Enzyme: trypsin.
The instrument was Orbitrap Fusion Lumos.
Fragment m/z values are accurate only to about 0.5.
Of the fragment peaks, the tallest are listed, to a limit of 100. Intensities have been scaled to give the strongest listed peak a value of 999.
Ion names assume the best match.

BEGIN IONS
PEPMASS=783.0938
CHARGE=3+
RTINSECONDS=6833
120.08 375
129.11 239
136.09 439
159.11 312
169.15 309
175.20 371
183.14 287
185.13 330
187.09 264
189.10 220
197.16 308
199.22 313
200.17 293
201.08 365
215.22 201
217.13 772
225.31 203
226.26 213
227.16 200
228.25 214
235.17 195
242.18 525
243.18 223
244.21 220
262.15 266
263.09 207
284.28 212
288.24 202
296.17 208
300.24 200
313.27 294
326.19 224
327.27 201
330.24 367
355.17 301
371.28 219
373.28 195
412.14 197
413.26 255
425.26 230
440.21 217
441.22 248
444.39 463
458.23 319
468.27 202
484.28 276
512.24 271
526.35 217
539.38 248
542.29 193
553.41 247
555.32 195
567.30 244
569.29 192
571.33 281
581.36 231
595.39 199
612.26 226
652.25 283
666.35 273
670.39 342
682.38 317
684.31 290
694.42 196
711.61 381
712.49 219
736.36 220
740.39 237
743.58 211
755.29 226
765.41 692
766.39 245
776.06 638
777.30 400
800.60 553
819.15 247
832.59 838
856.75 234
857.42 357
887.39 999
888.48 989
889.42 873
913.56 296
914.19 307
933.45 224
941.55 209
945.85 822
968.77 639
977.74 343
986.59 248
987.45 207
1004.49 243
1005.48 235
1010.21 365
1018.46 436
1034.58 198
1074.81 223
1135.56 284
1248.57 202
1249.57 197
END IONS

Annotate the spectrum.
175.20 [y1], 736.36 [y6], 581.36 [y10(2+)], 711.61 [y12(2+)], 776.06 [y13(2+)], 832.59 [y14(2+)], 945.85 [y16(2+)], 217.13 [b2], 330.24 [b3], 458.23 [b4], 571.33 [b5], 684.31 [b6], 857.42 [b15(2+)], 913.56 [b16(2+)], 440.21 [b4-H2O], 441.22 [b4-NH3], 553.41 [b5-H2O], 666.35 [b6-H2O], 189.10 [a2], 120.08 [Imm-F]

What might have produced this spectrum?
#1 SELQLLLEFLRPGDTLM[+15.9949]VTR 99%

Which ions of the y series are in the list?
y1, y6, y10, y12, y13, y14 and y16.

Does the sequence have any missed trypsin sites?
Missed sites: 0.

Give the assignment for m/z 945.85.
m/z 945.85 represents y16(2+), namely the last 16 residues (LLLEFLRPGDTLMVTR), charge 2+.